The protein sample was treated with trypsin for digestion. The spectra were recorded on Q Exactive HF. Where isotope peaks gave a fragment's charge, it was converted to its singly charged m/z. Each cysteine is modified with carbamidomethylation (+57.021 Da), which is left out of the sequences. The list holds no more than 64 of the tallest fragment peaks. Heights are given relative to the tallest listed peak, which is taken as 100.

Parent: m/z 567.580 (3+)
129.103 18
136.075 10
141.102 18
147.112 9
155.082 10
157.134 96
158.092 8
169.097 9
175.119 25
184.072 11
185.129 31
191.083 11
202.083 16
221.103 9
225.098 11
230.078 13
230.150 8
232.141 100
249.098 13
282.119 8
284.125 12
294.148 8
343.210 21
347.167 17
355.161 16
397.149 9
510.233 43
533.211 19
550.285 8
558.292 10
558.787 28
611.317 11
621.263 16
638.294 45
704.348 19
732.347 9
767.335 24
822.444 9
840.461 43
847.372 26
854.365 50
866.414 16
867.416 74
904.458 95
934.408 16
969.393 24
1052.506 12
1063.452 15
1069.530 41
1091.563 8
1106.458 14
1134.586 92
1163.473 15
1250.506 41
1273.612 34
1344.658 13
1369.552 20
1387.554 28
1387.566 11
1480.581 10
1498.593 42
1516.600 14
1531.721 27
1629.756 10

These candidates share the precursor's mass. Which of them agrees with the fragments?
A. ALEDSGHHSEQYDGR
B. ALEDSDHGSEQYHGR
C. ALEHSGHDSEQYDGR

(C)
Counting the matched b and y ions gives 13 for A, 5 for B and 18 for C.

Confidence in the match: 0.99
Fragment ions:
imm Y: 136.08
a2: 157.13
y1-NH3: 158.09
y1: 175.12
b2: 185.13
internal HS: 225.10
y2: 232.14
internal HSG: 282.12
y3: 347.17
internal SGHD: 397.15
y4: 510.23
y5-NH3: 621.26
y5: 638.29
a7: 704.35
b7: 732.35
y6: 767.34
b8: 847.37
y7: 854.37
b9: 934.41
y8: 969.39
b10: 1063.45
y9: 1106.46
y10: 1163.47
y11: 1250.51
y12-H2O: 1369.55
y12: 1387.57
y13-H2O: 1498.59
y13: 1516.60